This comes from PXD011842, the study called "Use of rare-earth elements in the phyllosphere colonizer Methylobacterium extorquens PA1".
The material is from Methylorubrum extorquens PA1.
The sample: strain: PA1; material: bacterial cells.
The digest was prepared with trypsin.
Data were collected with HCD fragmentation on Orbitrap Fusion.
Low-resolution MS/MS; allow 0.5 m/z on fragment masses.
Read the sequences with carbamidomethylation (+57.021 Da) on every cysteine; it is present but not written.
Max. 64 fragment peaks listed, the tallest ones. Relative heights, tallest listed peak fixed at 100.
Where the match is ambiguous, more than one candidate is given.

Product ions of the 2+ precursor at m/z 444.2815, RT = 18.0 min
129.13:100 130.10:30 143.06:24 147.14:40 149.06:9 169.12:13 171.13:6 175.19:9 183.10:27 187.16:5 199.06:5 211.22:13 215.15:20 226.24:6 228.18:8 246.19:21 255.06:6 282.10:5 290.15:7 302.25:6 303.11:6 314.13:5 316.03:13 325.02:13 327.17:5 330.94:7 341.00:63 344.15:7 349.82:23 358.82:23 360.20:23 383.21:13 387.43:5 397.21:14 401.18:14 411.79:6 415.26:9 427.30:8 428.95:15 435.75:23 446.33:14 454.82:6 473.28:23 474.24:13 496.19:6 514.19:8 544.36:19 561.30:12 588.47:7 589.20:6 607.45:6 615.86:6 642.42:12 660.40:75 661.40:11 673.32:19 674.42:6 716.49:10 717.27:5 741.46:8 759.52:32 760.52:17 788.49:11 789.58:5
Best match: KVVDSIVK (prob. 0.99)
Mods: none
Calculated monoisotopic mass: 886.5488 Da
Matched intensity: 39%
Cleavages seen: 6 of 7
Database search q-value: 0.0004
Protein match: NAD(P) transhydrogenase subunit beta (pntB, A0A1S1P869)
Position in protein: 457-464
Organism: Methylorubrum extorquens
Order not shown by the fragments: S5-I6
Fragment annotation:
y1-18 129.13
y1 147.14
b2-17 211.22
b2 228.18
y2 246.19
b3 327.17
y4 446.33
y5-17 544.36
y5 561.30
b6 642.42
y6 660.40
y6 M+1 661.40
b7 741.46
y7 759.52
y7 M+1 760.52